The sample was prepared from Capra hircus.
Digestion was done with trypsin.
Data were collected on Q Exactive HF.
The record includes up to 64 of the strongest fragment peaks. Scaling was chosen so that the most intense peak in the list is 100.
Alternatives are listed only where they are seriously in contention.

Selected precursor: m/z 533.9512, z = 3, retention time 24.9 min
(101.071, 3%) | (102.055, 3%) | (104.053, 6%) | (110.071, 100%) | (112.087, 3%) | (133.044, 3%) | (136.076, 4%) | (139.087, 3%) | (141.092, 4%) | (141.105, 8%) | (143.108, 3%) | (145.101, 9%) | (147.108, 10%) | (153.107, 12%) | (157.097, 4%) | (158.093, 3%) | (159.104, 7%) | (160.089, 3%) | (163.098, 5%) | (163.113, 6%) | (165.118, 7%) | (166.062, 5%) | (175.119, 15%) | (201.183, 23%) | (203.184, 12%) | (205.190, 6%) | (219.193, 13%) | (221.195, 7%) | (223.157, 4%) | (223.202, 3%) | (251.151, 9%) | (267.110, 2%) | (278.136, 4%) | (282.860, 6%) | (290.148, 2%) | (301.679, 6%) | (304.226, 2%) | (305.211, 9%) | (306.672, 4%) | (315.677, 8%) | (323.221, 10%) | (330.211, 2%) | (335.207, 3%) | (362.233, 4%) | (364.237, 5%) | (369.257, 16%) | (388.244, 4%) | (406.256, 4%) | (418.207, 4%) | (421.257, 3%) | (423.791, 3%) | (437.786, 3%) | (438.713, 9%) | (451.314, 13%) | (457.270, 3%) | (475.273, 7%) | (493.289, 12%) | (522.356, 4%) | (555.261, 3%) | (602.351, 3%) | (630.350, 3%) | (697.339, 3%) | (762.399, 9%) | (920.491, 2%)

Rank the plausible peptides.
[+304.2054]-TSHMDC[+57.0215]IK[+304.2054] (fairly high, 85%)

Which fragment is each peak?
y1 at 451.314, b1 at 406.256, b2 at 493.289, b3 at 630.350, b3^2 at 315.677, b5^2 at 438.713, b2-18 at 475.273, b3-18^2 at 306.672, a3 at 602.351, immonium M at 104.053, immonium H at 110.071, immonium C(cam) at 133.044, tag ion at 305.211

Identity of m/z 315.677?
m/z 315.677 is due to b3^2, that is, the first 3 residues (TSH), charge 2+.

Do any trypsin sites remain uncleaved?
No missed cleavages.